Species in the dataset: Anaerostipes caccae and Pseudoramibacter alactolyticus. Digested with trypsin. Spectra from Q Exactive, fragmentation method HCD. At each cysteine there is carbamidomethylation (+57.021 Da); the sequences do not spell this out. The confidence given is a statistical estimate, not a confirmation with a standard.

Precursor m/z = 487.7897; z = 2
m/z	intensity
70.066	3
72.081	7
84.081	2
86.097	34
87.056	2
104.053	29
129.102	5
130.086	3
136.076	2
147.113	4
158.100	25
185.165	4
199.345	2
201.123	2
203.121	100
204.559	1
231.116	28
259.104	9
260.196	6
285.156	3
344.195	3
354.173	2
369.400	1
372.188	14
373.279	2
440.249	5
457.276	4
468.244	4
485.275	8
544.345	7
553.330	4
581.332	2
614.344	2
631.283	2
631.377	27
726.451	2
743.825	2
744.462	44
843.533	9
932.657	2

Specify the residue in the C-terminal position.
Residue: lysine (K).

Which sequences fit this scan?
MVISGNLLK - very high

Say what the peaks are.
72.081 imm V, 84.081 imm K-NH3, 86.097 imm L/I, 87.056 imm N, 104.053 imm M, 129.102 y(1)-H2O, 130.086 y(1)-NH3, 147.113 y(1), 201.123 int. IS, 203.121 a(2), 231.116 b(2), 259.104 int. SGN, 260.196 y(2), 285.156 int. GNL, 344.195 b(3), 372.188 int. ISGN, 373.279 y(3), 544.345 y(5), 614.344 y(6)-NH3, 631.377 y(6), 726.451 y(7)-H2O, 744.462 y(7), 843.533 y(8)